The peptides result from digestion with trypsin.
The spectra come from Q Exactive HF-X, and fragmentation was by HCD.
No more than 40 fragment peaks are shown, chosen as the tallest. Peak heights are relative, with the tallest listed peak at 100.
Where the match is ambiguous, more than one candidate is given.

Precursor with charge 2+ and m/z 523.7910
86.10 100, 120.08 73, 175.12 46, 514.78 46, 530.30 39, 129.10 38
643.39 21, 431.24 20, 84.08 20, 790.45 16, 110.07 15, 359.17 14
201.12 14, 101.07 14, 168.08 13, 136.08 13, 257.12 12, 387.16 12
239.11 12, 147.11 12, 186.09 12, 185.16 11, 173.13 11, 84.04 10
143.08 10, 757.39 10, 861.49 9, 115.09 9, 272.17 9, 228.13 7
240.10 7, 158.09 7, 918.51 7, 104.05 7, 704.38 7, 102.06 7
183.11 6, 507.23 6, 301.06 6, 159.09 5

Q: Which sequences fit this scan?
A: QGAFLVNAAR 99%

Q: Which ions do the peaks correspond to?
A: {"84.04": "immonium Q-NH3", "86.10": "immonium L/I", "101.07": "a1", "115.09": "int(AA-CO)", "120.08": "immonium F", "143.08": "int(AA)", "158.09": "a2", "168.08": "b2-H2O", "175.12": "y1", "186.09": "b2", "239.11": "b3-H2O", "240.10": "b3-NH3", "257.12": "b3", "387.16": "b4-NH3", "431.24": "y4", "514.78": "precursor-H2O++", "530.30": "y5", "643.39": "y6", "790.45": "y7", "861.49": "y8", "918.51": "y9"}